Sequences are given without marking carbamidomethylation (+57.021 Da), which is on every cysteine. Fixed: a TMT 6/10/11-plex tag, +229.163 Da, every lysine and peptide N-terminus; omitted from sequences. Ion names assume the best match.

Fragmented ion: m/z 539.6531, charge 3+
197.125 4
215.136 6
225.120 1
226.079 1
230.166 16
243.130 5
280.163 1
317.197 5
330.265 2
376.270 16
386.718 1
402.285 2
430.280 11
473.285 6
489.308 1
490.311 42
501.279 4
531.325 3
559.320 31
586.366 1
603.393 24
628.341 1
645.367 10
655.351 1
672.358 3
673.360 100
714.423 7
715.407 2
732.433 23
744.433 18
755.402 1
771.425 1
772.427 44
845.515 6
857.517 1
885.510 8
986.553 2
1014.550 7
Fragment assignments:
m/z 376.270: y(1)
m/z 490.311: y(2)
m/z 603.393: y(3)
m/z 732.433: y(4)
m/z 845.515: y(5)
m/z 317.197: b(1)
m/z 430.280: b(2)
m/z 559.320: b(3)
m/z 673.360: b(4)
m/z 772.427: b(5)
m/z 885.510: b(6)
m/z 1014.550: b(7)
m/z 473.285: y(2)-NH3
m/z 586.366: y(3)-NH3
m/z 714.423: y(4)-H2O
m/z 715.407: y(4)-NH3
m/z 655.351: b(4)-H2O
m/z 755.402: b(5)-NH3
m/z 402.285: a(2)
m/z 531.325: a(3)
m/z 645.367: a(4)
m/z 744.433: a(5)
m/z 857.517: a(6)
m/z 986.553: a(7)
m/z 215.136: internal LE-CO
m/z 225.120: internal LE-H2O
m/z 243.130: internal LE
m/z 230.166: whole tag
Candidates, best first:
1) SLENVLEINK: very high, 99%
Mods: only the fixed ones; Molecular formula: C66[13C]8H127N15[15N]2O22; Matched intensity: 95%; Cleavages seen: 9 of 9; From protein: Disks large homolog 4 (Dlg4, Q62108); Protein positions: 654-663; Species: Mus musculus; Stretches of unproven order: none

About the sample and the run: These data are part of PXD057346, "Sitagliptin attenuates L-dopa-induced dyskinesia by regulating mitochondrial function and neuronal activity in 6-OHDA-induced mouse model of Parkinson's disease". The sample comes from Mus musculus. Protein cleavage by trypsin. Instrument = Orbitrap Exploris 240; fragmentation = HCD.